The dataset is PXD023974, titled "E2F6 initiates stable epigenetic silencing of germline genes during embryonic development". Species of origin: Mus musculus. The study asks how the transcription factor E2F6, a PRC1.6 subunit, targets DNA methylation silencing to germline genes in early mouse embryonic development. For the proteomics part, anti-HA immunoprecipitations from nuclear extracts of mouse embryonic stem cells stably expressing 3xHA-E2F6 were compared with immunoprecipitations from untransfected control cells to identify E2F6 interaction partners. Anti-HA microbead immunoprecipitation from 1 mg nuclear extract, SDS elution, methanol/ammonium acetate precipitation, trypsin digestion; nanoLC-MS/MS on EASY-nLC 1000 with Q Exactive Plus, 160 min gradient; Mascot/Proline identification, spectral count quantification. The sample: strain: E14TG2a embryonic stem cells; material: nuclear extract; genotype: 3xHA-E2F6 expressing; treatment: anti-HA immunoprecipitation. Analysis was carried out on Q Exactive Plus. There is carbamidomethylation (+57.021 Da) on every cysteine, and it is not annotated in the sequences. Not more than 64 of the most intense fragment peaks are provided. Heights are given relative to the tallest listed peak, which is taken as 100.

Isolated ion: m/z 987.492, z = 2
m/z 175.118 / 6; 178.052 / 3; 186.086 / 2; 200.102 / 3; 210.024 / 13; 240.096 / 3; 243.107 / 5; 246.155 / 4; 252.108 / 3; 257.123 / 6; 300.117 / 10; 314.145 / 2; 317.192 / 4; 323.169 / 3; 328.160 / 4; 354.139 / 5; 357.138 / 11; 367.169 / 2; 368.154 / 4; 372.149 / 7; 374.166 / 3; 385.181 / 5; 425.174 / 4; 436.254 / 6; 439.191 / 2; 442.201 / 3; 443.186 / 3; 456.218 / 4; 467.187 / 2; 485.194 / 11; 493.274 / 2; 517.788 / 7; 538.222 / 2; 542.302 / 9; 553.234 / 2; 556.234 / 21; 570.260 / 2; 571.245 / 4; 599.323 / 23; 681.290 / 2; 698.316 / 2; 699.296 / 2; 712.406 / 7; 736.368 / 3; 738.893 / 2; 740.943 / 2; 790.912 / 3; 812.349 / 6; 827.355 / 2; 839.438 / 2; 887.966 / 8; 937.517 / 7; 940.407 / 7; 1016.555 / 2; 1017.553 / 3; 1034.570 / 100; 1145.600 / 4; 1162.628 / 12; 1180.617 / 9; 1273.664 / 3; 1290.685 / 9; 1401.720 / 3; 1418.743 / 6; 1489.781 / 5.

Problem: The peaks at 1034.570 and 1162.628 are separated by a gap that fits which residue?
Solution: The match is glutamine (Q): gap 128.058, residue mass 128.059.

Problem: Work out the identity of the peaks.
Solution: 175.118 (y1 +R), 246.155 (y2 +A), 317.192 (y3 +A), 542.302 (y6 +PGA), 599.323 (y7 +G), 712.406 (y8 +L), 937.517 (y10 +PQ), 1034.570 (y11 +P), 517.788 (y11(2+)), 1162.628 (y12 +Q), 1290.685 (y13 +Q), 1418.743 (y14 +Q), 1489.781 (y15 +A), 300.117 (b3 +[Acetyl]-AEG), 357.138 (b4 +G), 485.194 (b5 +Q), 556.234 (b6 +A), 812.349 (b8 +QQ), 940.407 (b9 +Q), 1145.600 (y12-NH3), 1273.664 (y13-NH3), 1401.720 (y14-NH3), 467.187 (b5-H2O), 538.222 (b6-H2O), 186.086 (int(GQ)), 200.102 (int(QA)), 243.107 (int(GGQ)), 257.123 (int(QQ)), 314.145 (int(GGQA)), 323.169 (int(QPP)), 328.160 (int(QAQ)), 372.149 (int(EGGQ)), 385.181 (int(QQQ)), 436.254 (int(PPQL)), 456.218 (int(QAQQ)), 493.274 (int(PPQLG))

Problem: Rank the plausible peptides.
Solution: [Acetyl]-AEGGQAQQQPPQLGPGAAAR
Match confidence: confident

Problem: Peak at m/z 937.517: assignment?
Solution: m/z 937.517 is identified as y10, representing the last 10 residues (PQLGPGAAAR), charge 1+.

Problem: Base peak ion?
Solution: At m/z 1034.570 the ion is y11, which denotes the last 11 residues (PPQLGPGAAAR), charge 1+.

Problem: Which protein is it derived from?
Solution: RNA binding protein fox-1 homolog 2 (Rbfox2, Q8BP71), residues 2 to 21.